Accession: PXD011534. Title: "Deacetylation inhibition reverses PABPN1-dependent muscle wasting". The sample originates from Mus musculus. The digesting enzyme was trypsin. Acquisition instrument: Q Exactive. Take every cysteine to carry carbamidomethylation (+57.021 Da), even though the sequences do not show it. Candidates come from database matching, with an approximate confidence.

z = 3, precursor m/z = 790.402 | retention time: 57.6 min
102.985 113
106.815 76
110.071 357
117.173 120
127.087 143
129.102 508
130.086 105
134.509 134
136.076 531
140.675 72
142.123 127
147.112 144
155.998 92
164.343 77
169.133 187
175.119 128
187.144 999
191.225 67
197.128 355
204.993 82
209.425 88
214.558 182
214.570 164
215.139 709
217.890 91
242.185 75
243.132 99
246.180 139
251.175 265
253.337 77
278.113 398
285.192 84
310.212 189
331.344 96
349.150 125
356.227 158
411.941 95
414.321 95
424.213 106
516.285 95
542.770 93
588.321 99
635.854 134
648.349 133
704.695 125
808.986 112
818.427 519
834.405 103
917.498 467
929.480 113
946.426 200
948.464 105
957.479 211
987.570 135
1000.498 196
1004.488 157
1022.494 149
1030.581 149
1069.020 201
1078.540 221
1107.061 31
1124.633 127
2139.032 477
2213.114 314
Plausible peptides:
- ITIENTEHYTHLVMK[Carbamyl]NVQR [possible]
Ions assigned: {"a2": 187.144, "b2": 215.139, "Y immonium": 136.076, "y6": 818.427, "y7": 917.498, "H immonium": 110.071, "b2-H2O": 197.128, "b3-H2O": 310.212, "y8": 1030.581, "y1": 175.119, "y15-NH3++": 948.464, "y4": 516.285}